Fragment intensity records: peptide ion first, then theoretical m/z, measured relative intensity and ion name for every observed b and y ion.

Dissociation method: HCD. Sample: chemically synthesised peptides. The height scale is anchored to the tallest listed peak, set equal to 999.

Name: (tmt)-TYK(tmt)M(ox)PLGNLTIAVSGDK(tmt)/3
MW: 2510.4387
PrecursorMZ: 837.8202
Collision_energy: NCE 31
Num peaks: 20
376.276 473 y1
491.303 53 y2
499.791 53 b4++
548.324 158 y3
604.859 105 b6++
635.356 421 y4
690.391 105 b8++
734.425 263 y5
746.934 158 b9++
797.457 315 b10++
805.462 999 y6
853.999 210 b11++
889.518 263 b12++
918.546 158 y7
939.052 105 b13++
982.568 53 b14++
1019.593 210 y8
1068.592 105 b16++
1132.677 53 y9
1303.742 53 y11

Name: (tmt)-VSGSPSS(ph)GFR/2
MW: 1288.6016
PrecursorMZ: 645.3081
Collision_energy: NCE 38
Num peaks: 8
175.119 639 y1
322.187 40 y2
329.239 519 b1
379.209 370 y3
416.271 180 b2
473.292 200 b3
560.324 999 b4
744.409 70 b6

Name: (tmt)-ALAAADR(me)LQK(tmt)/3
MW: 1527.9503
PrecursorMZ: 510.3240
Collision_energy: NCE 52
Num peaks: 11
301.207 999 b1
376.276 480 y1
394.271 50 y4++
414.291 759 b2
485.328 909 b3
487.303 200 y6++
504.334 340 y2
556.366 519 b4
617.418 170 y3
627.403 160 b5
742.430 200 b6

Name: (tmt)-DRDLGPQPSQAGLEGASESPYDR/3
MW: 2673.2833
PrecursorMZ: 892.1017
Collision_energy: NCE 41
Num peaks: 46
175.119 999 y1
251.153 60 b2++
275.635 10 y4++
290.146 70 y2
308.666 370 b3++
345.197 160 b1
365.208 30 b4++
393.719 170 b5++
442.245 310 b6++
453.209 40 y3
491.217 20 y9++
501.298 90 b2
506.275 679 b7++
550.262 320 y4
554.801 160 b8++
598.317 290 b9++
616.325 230 b3
637.294 490 y5
662.346 320 b10++
697.865 140 b11++
726.376 320 b12++
729.409 60 b4
766.337 80 y6
782.918 60 b13++
786.431 170 b5
847.439 40 b14++
853.369 160 y7
875.950 50 b15++
883.484 110 b6
911.468 20 b16++
924.406 80 y8
954.984 10 b17++
981.427 410 y9
1011.542 330 b7
1110.470 190 y10
1165.554 20 y22++
1195.627 40 b9
1223.554 60 y11
1250.593 20 b22++
1280.575 180 y12
1323.685 20 b10
1351.612 130 y13
1451.744 20 b12
1479.671 20 y14
1566.703 30 y15
1663.756 40 y16

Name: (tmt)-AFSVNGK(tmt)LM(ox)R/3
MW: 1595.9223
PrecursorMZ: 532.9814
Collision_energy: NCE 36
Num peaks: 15
175.119 999 y1
301.207 380 b1
425.263 48 y5++
448.276 262 b2
482.284 48 y6++
535.308 666 b3
575.334 95 y8++
581.853 833 b7++
634.376 309 b4
638.395 833 b8++
648.868 95 y9++
711.913 214 b9++
748.419 95 b5
805.441 48 b6
1149.661 48 y8

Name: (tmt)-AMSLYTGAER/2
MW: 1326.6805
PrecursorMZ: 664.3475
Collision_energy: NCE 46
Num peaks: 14
175.119 999 y1
301.207 679 b1
304.162 40 y2
375.199 40 y3
432.248 280 b2
519.280 689 b3
533.268 60 y5
632.364 470 b4
696.331 60 y6
795.427 130 b5
809.415 30 y7
896.475 80 b6
953.496 30 b7
1027.488 40 y9

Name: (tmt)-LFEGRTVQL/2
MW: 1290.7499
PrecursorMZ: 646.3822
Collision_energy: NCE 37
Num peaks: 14
132.102 110 y1
260.160 160 y2
343.254 999 b1
416.748 350 b5++
467.271 170 b6++
490.323 330 b2
516.806 180 b7++
580.835 609 b8++
619.365 529 b3
673.399 579 y6
676.387 160 b4
802.442 170 y7
949.510 739 y8
1032.604 40 b7

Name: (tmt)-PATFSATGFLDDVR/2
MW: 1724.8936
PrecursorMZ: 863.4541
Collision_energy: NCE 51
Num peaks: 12
175.119 679 y1
274.187 999 y2
327.223 30 b1
389.214 70 y3
398.260 220 b2
499.308 170 b3
504.241 20 y4
646.376 100 b4
733.408 110 b5
804.445 40 b6
905.493 20 b7
962.514 20 b8

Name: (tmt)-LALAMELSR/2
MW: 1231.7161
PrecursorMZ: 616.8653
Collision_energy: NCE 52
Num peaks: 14
175.119 719 y1
262.151 140 y2
343.254 719 b1
375.235 180 y3
414.291 999 b2
504.278 30 y4
527.375 919 b3
598.413 879 b4
635.318 50 y5
706.355 40 y6
729.453 140 b5
819.439 30 y7
858.496 40 b6
890.476 30 y8